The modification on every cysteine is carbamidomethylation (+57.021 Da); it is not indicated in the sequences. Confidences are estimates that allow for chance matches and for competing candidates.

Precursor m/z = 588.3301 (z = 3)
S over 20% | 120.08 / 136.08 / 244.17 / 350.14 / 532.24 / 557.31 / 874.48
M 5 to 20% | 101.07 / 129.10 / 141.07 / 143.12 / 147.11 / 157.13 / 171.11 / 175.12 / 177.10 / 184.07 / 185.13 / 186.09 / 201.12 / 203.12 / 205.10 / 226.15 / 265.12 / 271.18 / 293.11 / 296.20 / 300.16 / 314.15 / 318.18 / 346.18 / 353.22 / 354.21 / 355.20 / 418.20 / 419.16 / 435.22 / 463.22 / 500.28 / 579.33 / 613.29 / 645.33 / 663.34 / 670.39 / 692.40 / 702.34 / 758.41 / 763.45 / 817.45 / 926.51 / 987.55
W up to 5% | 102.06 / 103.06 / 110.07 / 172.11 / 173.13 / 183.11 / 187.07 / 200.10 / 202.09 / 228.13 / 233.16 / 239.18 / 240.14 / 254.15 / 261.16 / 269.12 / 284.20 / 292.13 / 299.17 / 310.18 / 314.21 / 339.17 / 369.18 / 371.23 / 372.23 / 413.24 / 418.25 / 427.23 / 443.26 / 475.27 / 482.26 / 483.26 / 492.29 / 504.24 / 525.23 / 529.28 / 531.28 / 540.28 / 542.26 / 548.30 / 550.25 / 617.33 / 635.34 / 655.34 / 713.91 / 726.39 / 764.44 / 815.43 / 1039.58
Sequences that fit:
  YEGIISIIGFLGGAQPK (98%)
Elemental formula: C83H131N19O23
Calculated mass: 1761.9665 Da
Error: +1.1 ppm
Explained intensity: 74%
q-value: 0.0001
Precursor neutral mass: 1761.968 Da
Order not fixed by the main ion series: Y1-E2, I5-S6
Explained peaks: 101.07 [imm. Q], 102.06 [imm. E], 120.08 [imm. F], 129.10 [y1-H2O], 136.08 [imm. Y], 143.12 [int(GI-CO)], 147.11 [y1], 171.11 [int(GI)], 172.11 [int(AQ-CO)], 173.13 [int(IS-CO)], 177.10 [int(GF-CO)], 183.11 [int(IS-H2O)], 186.09 [int(GGA)], 187.07 [int(EG)], 200.10 [int(AQ)], 201.12 [int(IS)], 205.10 [int(GF)], 226.15 [y2-H2O], 228.13 [int(LGG)], 233.16 [int(FL-CO)], 244.17 [y2], 261.16 [int(FL)], 265.12 [a2], 284.20 [int(GII)], 293.11 [b2], 296.20 [int(IIS-H2O)], 299.17 [int(LGGA)], 300.16 [int(EGI)], 314.15 [int(GGAQ)], 314.21 [int(IIS)], 318.18 [int(IGF)], 350.14 [b3], 354.21 [y3-H2O], 355.20 [y3-NH3], 371.23 [int(GIIS)], 372.23 [y3], 413.24 [int(EGII)], 435.22 [a4], 443.26 [y4], 463.22 [b4], 483.26 [y5-NH3], 500.28 [y5], 540.28 [y6-NH3], 557.31 [y6], 635.34 [a6], 645.33 [b6-H2O], 663.34 [b6], 670.39 [y7], 758.41 [b7-H2O], 817.45 [y8], 874.48 [y9]

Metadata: Sample organism: Neurospora crassa. The sample: strain: FGSC 2489; genotype: wild type; medium: Vogel's salts, pre-grown on 2% sucrose; treatment: D-xylose; dose: 2 mM; time: 2 minute. The digest was prepared with trypsin. The mass spectrometer used for acquisition was Q Exactive.